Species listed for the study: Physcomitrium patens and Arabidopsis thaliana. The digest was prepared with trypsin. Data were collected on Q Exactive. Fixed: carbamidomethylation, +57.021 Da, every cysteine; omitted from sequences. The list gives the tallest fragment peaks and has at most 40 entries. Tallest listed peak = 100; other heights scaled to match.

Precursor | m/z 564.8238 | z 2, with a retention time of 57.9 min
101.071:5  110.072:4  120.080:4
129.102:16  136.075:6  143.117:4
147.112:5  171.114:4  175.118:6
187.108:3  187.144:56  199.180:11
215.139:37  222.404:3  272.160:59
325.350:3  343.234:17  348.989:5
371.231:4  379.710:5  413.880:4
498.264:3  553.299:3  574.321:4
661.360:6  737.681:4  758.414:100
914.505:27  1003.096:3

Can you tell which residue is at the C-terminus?
R, that is, arginine.

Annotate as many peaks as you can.
175.118 -> y1, 661.360 -> y6, 758.414 -> y7, 379.710 -> y7++, 914.505 -> y9, 215.139 -> b2, 272.160 -> b3, 371.231 -> b4, 187.144 -> a2, 343.234 -> a4, 143.117 -> internal LG-CO, 171.114 -> internal LG, 101.071 -> immonium Q

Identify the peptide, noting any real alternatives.
  TLGVPSQIASR | 99%

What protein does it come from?
Phosphatidic acid phosphatase type 2/haloperoxidase domain-containing protein (LOC112274722, A0A2K1INK8, Physcomitrium patens), residues 48 to 58.

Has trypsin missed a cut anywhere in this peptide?
None present.

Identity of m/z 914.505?
The signal at m/z 914.505 is annotated y9: the last 9 residues (GVPSQIASR), charge 1+.